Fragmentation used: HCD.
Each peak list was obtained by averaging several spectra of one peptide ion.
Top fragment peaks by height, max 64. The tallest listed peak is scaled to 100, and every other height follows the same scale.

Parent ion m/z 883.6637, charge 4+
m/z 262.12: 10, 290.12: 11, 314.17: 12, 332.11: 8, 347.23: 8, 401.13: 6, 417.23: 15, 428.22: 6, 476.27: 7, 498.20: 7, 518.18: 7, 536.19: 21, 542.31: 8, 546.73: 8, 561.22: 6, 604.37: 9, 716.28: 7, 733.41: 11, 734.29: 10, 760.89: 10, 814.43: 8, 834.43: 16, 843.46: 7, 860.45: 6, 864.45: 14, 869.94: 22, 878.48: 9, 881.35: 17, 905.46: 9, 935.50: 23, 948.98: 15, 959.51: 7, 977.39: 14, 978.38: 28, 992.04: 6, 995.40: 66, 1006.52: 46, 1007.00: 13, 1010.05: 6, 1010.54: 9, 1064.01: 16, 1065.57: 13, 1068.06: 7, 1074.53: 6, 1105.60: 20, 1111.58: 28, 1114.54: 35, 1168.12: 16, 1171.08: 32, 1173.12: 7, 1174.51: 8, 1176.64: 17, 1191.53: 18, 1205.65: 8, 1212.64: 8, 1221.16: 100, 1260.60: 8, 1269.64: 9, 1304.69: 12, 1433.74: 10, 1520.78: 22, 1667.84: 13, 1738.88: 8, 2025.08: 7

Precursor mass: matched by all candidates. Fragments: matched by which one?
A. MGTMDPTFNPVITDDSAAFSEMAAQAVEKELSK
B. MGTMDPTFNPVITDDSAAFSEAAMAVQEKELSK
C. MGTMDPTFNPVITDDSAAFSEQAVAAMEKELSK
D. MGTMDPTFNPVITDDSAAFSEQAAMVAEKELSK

Best fit: C

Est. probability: 99%
Peaks accounted for: 995.40 (b9), 1006.52 (y9), 1114.54 (y21++), 1171.08 (y22++), 978.38 (b9-NH3), 935.50 (y8), 869.94 (y16++), 1520.78 (y14), 536.19 (b5), 1105.60 (y10), 1191.53 (b11), 1176.64 (y11), 881.35 (b8), 834.43 (y15++), 1064.01 (y20++), 948.98 (y18++), 977.39 (b9-H2O), 864.45 (y7), 1667.84 (y15), 1304.69 (y12), 290.12 (b3), 733.41 (y6), 760.89 (y14++), 1433.74 (y13), 262.12 (a3), 734.29 (b7), 905.46 (y17++), 604.37 (y5), 1174.51 (b11-NH3), 347.23 (y3), 332.11 (internal TDD), 1738.88 (y16), 716.28 (b7-H2O), 518.18 (b5-H2O), 476.27 (y4), 428.22 (internal EQAV)